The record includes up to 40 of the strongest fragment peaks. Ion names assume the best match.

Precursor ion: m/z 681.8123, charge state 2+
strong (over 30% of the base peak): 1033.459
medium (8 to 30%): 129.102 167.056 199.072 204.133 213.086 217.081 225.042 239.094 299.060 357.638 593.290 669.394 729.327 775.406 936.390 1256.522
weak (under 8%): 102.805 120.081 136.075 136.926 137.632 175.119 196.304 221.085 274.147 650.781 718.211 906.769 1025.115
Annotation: 204.13 [y2], 593.29 [y5], 1033.46 [y9], 217.08 [b2], 129.10 [y1-18], 199.07 [b2-18], 213.09 [int PD], 136.08 [imm(Y)]
Rank 1: ESLPDNNPYEGK
Assignment confidence: highly likely
Elemental formula: C58H87N15O23; Monoisotopic mass: 1361.6099 Da; Bond coverage: 4 of 11; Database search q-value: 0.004; Termini: one end was not made by the enzyme

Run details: The biological material was derived from Flavobacterium johnsoniae. The sample: strain: CJ1827 (streptomycin-resistant derivative of ATCC 17061); material: cell lysate; medium: Casitone Yeast Extract (CYE); extract: anti-GFP co-immunoprecipitation after DSSO cross-linking. The protein sample was treated with trypsin for digestion. The mass spectrometer used for acquisition was Q Exactive Plus. Note that fragments of known charge are reported as if singly charged.